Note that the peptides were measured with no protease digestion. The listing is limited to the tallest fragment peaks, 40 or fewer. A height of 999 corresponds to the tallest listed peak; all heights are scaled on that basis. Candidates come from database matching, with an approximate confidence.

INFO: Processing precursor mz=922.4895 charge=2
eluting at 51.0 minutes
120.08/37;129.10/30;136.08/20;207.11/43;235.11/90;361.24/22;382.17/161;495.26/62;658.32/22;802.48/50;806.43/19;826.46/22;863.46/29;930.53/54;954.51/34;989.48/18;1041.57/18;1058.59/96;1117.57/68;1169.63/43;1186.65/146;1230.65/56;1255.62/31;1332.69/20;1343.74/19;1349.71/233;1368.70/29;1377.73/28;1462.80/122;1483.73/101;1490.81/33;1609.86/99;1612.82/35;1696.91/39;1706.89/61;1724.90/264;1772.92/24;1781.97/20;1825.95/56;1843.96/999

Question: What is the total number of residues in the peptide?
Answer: It has 15 residues.

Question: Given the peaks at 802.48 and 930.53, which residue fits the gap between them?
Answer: Observed difference: 128.05. Matching residue: glutamine (Q). Residue mass: 128.06.

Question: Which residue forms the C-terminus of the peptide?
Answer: Threonine, T.

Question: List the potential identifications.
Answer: AYFLYQQQGRLDKLT [99%]

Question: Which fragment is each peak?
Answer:
361.24 → y3
802.48 → y7
930.53 → y8
1058.59 → y9
1186.65 → y10
1349.71 → y11
1462.80 → y12
1609.86 → y13
1772.92 → y14
235.11 → b2
382.17 → b3
495.26 → b4
658.32 → b5
1255.62 → b10
1368.70 → b11
1483.73 → b12
1724.90 → b14
1041.57 → y9-NH3
1169.63 → y10-NH3
1332.69 → y11-NH3
1706.89 → b14-H2O
207.11 → a2
1696.91 → a14
1843.96 → precursor
120.08 → immonium F
136.08 → immonium Y

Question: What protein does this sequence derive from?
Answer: Ia antigen-associated invariant chain (CD74, A0A3Q1MEG8), residues 52 to 66 (other genes whose proteins hold it: 1).

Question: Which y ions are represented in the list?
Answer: y3, y7, y8, y9, y10, y11, y12, y13 and y14.